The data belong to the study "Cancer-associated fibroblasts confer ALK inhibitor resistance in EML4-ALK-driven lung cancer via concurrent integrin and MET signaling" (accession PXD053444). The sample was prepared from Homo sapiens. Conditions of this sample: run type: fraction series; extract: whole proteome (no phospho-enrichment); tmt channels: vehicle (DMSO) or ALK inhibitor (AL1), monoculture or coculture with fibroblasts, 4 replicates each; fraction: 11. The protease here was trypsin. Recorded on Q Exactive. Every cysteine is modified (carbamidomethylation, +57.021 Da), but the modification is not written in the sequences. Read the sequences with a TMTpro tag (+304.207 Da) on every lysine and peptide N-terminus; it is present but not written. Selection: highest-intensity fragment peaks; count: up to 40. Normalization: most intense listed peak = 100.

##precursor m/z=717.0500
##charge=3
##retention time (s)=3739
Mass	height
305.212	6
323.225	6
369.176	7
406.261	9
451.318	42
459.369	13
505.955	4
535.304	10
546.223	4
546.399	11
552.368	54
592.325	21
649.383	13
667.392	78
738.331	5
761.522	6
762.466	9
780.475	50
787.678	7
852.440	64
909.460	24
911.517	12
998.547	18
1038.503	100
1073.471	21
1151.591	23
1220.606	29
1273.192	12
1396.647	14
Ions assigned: 451.318 y_1; 552.368 y_2; 667.392 y_3; 780.475 y_4; 911.517 y_5; 998.547 y_6; 406.261 b_1; 535.304 b_2; 592.325 b_3; 852.440 b_5; 909.460 b_6; 1038.503 b_7; 1151.591 b_8; 649.383 y_3-H2O; 762.466 y_4-H2O; 1220.606 b_9-H2O; 305.212 whole tag
What it could be: {"TEGPYGEISMLDTK": "99%"}
Intensity explained: 84%
Bonds covered: 12 of 13
Organism: Homo sapiens
Precursor neutral mass: 2148.128 Da
Order taken from the database: P4-Y5